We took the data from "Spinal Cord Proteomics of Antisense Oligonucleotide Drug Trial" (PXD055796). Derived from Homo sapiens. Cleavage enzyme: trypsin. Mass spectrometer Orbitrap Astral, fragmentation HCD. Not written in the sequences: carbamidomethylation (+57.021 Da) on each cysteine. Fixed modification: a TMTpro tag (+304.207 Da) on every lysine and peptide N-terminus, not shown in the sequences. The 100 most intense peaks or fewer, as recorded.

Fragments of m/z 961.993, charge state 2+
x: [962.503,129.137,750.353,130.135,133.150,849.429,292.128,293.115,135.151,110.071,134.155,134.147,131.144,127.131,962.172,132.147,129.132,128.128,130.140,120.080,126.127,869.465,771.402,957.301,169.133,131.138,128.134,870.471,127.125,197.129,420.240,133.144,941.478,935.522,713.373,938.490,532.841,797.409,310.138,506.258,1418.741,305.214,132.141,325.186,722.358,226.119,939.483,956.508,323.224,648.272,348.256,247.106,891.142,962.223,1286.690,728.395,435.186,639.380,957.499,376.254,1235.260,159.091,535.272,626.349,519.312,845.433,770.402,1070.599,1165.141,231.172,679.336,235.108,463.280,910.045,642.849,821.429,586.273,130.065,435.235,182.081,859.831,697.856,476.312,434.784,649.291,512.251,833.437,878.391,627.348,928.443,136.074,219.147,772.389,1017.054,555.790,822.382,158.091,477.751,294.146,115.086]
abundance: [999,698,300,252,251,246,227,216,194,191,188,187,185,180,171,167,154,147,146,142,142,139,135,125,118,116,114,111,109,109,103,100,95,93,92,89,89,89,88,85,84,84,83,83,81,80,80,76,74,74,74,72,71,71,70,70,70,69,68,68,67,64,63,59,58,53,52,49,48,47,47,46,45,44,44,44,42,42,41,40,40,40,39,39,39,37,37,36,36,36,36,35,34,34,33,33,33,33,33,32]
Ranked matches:
1. ASYSGVSLFSNPVQY	near certain
Mods: only the fixed ones
Explained intensity: 50%
Cleavages seen: 10 of 14
Neutral mass: 1921.971 Da
Cleavage: one end was not made by the enzyme
Marked peaks: 182.081 -> y1 | 310.138 -> y2 | 506.258 -> y4 | 376.254 -> b1 | 463.280 -> b2 | 626.349 -> b3 | 713.373 -> b4 | 770.402 -> b5 | 869.465 -> b6 | 956.508 -> b7 | 292.128 -> y2-H2O | 293.115 -> y2-NH3 | 938.490 -> b7-H2O | 348.256 -> a1 | 325.186 -> int(PVQ) | 120.080 -> immonium F | 136.074 -> immonium Y | 305.214 -> cleaved tag | 126.127 -> tag reporter | 127.125 -> tag reporter | 127.131 -> tag reporter | 128.128 -> tag reporter | 128.134 -> tag reporter | 129.132 -> tag reporter | 129.137 -> tag reporter | 130.135 -> tag reporter | 130.140 -> tag reporter | 131.138 -> tag reporter | 131.144 -> tag reporter | 132.141 -> tag reporter | 132.147 -> tag reporter | 133.144 -> tag reporter | 133.150 -> tag reporter | 134.147 -> tag reporter | 134.155 -> tag reporter | 135.151 -> tag reporter | 627.348 -> b3 iso1 | 870.471 -> b6 iso1